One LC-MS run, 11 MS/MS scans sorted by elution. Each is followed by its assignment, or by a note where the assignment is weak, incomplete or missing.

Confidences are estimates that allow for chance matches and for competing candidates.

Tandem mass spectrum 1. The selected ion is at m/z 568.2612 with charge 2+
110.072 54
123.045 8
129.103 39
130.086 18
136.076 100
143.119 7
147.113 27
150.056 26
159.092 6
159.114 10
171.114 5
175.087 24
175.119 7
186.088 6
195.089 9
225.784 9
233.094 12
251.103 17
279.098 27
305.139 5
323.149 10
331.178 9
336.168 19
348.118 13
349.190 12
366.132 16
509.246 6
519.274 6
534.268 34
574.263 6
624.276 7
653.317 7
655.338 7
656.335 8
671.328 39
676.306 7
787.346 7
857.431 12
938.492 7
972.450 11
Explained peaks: 136.076 is Imm-Y, 110.072 is Imm-H, 129.103 is y1-18, 671.328 is y5, 534.268 is y4, 279.098 is b2, 147.113 is y1, 336.168 is y5^2, 130.086 is y1-17, 251.103 is a2, 366.132 is b3, 348.118 is b3-18, 857.431 is y7, 349.190 is y2, 972.450 is y8, 323.149 is internal HGQ, 331.178 is y2-18, 195.089 is internal HG, 787.346 is b7, 159.092 is Imm-W, 186.088 is internal GQ
Matches:
#1 YDSVHGQW[+15.9949]K (confidence 90%)
PTMs: oxidation on W8; Error: -1.4 ppm; Intensity explained: 73%

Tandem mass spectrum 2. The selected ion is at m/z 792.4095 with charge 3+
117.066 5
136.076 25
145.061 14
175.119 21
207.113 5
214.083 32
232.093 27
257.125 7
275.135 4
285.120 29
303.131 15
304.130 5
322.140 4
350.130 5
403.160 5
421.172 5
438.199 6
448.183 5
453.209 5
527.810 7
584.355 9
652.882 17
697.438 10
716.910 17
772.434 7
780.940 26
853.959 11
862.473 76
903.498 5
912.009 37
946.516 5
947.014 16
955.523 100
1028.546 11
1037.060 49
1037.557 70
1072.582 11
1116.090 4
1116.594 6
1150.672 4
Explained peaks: 955.523 is y16^2, 862.473 is y14^2, 1037.557 is y17^2 isotope, 1037.060 is y17^2, 912.009 is y15^2, 214.083 is b3-18, 285.120 is b4-18, 232.093 is b3, 780.940 is y13^2, 136.076 is Imm-Y, 175.119 is y1, 716.910 is y12^2, 652.882 is y11^2, 947.014 is y16-17^2, 303.131 is b4, 145.061 is b2, 1028.546 is y17-17^2, 853.959 is y14-17^2, 1072.582 is y18^2, 584.355 is y10^2, 527.810 is y9^2, 257.125 is internal QQ, 772.434 is y13-17^2, 1116.594 is y19^2 isotope, 117.066 is a2, 448.183 is b5-18, 304.130 is internal SAY-18, 903.498 is y15-17^2, 946.516 is y16-18^2, 1150.672 is y10-17, 275.135 is a4, 1116.090 is y19^2, 322.140 is internal SAY
Matches:
#1 SGSAYSVYQQHLANRP[+15.9949]VNVLR (confidence 30%)
#2 none of these (confidence 70%)

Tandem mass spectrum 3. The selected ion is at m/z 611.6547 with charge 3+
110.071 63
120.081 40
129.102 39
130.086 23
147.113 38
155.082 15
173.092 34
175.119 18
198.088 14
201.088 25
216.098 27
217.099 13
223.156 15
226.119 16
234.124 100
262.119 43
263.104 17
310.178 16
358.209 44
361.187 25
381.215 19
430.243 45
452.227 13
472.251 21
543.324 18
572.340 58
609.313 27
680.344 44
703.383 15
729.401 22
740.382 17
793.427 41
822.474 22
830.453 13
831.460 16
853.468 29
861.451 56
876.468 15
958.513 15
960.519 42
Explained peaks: 110.071 is Imm-H, 680.344 is b6, 358.209 is y4, 793.427 is y8, 129.102 is y1-18, 147.113 is y1, 609.313 is y6, 216.098 is b2, 130.086 is y1-17, 472.251 is y5, 876.468 is y9-64, 198.088 is b2-18, 452.227 is b4
Matches:
#1 NTVHIDVIM[+15.9949]LAHNPGGK as its M+1 isotope (confidence 99%)
PTMs: oxidation on M9; Intensity explained: 35%

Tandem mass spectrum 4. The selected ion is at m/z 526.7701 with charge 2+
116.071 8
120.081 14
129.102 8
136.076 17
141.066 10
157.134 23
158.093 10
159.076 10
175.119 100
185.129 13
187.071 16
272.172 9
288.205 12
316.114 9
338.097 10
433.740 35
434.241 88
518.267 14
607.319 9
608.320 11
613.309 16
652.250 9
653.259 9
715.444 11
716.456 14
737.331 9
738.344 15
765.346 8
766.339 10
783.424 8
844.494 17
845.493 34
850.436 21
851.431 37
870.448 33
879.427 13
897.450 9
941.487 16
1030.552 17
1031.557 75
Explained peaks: 175.119 is y1, 844.494 is y7, 518.267 is precursor-17^2, 288.205 is y2, 715.444 is y6, 158.093 is y1-17, 338.097 is b3, 652.250 is b6, 765.346 is b7
Matches:
#1 ADEISNIIR and a sodium ion in place of a proton (+21.982 Da), position not fixed by the fragments (confidence 90%)

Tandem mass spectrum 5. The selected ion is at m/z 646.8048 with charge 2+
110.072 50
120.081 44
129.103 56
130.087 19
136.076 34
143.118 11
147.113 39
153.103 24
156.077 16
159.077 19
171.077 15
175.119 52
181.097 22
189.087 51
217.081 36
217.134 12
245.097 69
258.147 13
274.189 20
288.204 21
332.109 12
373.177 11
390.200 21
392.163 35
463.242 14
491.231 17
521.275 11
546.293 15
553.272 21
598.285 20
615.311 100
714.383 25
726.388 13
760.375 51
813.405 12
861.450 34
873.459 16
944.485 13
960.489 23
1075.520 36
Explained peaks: 175.119 is y1, 760.375 is y6, 189.087 is a2, 217.081 is b2, 1075.520 is y9, 960.489 is y8, 274.189 is y2, 873.459 is y7, 332.109 is b3
Matches:
#1 SEDSLNGWEVR as its M+1 isotope (confidence 99%)
PTMs: none; Intensity explained: 26%

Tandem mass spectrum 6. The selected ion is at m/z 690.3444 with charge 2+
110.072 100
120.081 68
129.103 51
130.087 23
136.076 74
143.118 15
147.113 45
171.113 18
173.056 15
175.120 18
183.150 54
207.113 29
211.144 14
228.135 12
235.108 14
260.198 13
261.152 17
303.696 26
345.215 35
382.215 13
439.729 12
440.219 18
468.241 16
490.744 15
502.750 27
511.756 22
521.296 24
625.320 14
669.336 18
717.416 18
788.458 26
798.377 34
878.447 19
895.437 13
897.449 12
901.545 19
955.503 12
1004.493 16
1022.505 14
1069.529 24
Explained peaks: none made
Matches: none found

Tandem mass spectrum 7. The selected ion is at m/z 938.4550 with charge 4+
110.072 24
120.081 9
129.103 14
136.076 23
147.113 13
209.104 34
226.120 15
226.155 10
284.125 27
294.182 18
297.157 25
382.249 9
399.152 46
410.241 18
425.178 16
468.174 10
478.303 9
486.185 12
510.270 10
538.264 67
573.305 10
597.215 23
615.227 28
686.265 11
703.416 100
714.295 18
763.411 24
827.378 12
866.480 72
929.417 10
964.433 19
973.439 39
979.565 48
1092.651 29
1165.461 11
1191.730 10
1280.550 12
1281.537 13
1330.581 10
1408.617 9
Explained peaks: 703.416 is y6, 866.480 is y7, 538.264 is b5, 979.565 is y8, 399.152 is internal PGED, 973.439 is b18^2, 209.104 is b2, 1092.651 is y9, 615.227 is internal PGEDSE, 284.125 is internal PGE, 297.157 is internal QAP, 110.072 is Imm-H, 763.411 is b7, 136.076 is Imm-Y, 964.433 is b18-18^2, 410.241 is internal PQAI, 294.182 is y2, 425.178 is b4, 226.120 is internal PQ, 129.103 is y1-18, 147.113 is y1, 1280.550 is b24^2, 486.185 is internal PGEDS, 226.155 is internal PK, 510.270 is a5, 929.417 is b17-17^2, 478.303 is y4, 120.081 is Imm-F
Matches:
#1 HASELPKW[+15.9949]NYDGSSTGQAPGEDSEVILYPQAIFK (confidence 30%)
#2 none of these (confidence 70%)

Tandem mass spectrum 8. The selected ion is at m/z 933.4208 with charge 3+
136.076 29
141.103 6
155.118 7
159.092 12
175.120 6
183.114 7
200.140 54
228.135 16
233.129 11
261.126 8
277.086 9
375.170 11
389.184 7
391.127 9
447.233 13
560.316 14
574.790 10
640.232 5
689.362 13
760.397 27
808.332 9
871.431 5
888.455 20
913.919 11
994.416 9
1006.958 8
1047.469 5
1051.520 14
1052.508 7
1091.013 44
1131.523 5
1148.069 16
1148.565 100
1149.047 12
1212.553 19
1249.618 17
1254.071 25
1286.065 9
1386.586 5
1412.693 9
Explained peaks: 1148.565 is y10, 200.140 is a2, 136.076 is Imm-Y, 760.397 is y7, 1254.071 is y21-64^2, 888.455 is y8, 1212.553 is y20^2, 1249.618 is y11, 228.135 is b2, 560.316 is y5, 1051.520 is y9, 689.362 is y6, 447.233 is y4, 159.092 is Imm-W, 375.170 is b3, 574.790 is y10^2, 1286.065 is y21^2, 808.332 is b7, 994.416 is b8, 1412.693 is y12, 261.126 is internal IM[+15.9949], 389.184 is internal PYQ, 175.120 is y1, 871.431 is y8-17, 640.232 is b5, 1386.586 is b11
Matches:
#1 NIM[+15.9949]ENPAWYTQYTPYQAEISQGR + a sodium ion in place of a proton (+21.982 Da) (site open) (confidence 90%)

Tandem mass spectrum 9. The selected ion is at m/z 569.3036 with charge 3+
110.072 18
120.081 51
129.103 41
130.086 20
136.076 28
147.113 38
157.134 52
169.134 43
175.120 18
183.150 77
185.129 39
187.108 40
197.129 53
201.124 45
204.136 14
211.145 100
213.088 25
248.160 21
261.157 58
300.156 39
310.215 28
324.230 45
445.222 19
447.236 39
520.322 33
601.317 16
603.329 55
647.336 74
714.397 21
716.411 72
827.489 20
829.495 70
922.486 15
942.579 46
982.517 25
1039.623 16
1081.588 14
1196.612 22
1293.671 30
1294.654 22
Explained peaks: 647.336 is y12^2, 157.134 is a2, 129.103 is y1-18, 300.156 is b3, 185.129 is b2, 147.113 is y1, 1293.671 is y12, 982.517 is y9, 1196.612 is y11, 248.160 is y2, 130.086 is y1-17, 1081.588 is y10
Matches:
#1 IADIPDVDLSQLGVTK + a sodium ion in place of a proton (+21.982 Da) (site open) (confidence 90%)

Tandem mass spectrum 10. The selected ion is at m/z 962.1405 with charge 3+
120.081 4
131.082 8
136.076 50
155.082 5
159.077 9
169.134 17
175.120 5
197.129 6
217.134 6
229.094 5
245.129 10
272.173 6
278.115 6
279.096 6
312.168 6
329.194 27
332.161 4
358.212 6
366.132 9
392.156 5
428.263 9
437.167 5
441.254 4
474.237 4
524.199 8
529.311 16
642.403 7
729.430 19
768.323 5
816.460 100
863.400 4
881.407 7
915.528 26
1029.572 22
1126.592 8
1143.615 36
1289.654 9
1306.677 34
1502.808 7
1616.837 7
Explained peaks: 816.460 is y8, 136.076 is Imm-Y, 1143.615 is y11, 1306.677 is y12, 329.194 is y3, 915.528 is y9, 1029.572 is y10, 729.430 is y7, 169.134 is internal PV-28, 529.311 is y5, 245.129 is internal PF, 1289.654 is y12-17, 159.077 is b2, 428.263 is y4, 366.132 is internal YDS, 131.082 is a2, 1126.592 is y11-17, 524.199 is b5, 1502.808 is y14, 1616.837 is y16, 881.407 is b8, 197.129 is internal PV, 278.115 is internal YN, 279.096 is internal YD, 358.212 is internal PFL, 312.168 is y3-17, 217.134 is internal PF-28, 272.173 is y2, 768.323 is b7, 437.167 is b4, 175.120 is y1, 392.156 is internal YNN, 229.094 is internal NN, 155.082 is internal GP, 863.400 is b8-18, 332.161 is internal SPF, 474.237 is internal PVYN, 120.081 is Imm-F
Matches:
#1 SAYDSPFLTTNAGGPVYNNVSSLTVGPR (confidence 99%)
PTMs: none; Error: -1.5 ppm; Intensity explained: 98%; Specificity: one end was not made by the enzyme

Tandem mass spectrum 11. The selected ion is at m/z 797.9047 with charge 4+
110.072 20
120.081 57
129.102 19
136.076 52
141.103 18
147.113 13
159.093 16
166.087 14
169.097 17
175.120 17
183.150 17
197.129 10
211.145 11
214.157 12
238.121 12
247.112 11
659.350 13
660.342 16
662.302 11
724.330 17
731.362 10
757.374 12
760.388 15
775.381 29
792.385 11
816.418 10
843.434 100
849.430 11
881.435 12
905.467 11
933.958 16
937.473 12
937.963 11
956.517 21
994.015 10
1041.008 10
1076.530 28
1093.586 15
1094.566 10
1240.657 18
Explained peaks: 843.434 is y8, 120.081 is Imm-F, 775.381 is b6, 956.517 is y9, 110.072 is Imm-H, 141.103 is internal PA-28, 1240.657 is y11, 169.097 is internal PA, 175.120 is y1, 183.150 is internal LP-28, 159.093 is Imm-W, 1093.586 is y10, 659.350 is y6, 937.473 is y16^2, 757.374 is b6-18, 211.145 is internal LP, 247.112 is b2, 662.302 is b5, 816.418 is y14^2, 994.015 is y17^2
Matches:
#1 VM[+15.9949]QTWLPASTALLEM[+15.9949]MIFHLPSPSTAQR (confidence 15%)
#2 VM[+15.9949]QTWLPASTALLEMM[+15.9949]IFHLPSPSTAQR (confidence 15%)
#3 VM[+15.9949]QTWLPASTALLEMMIYHLPSPSTAQR (confidence 5%)
#4 none of these (confidence 65%)

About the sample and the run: Cleaved with trypsin. The fragments were produced by HCD.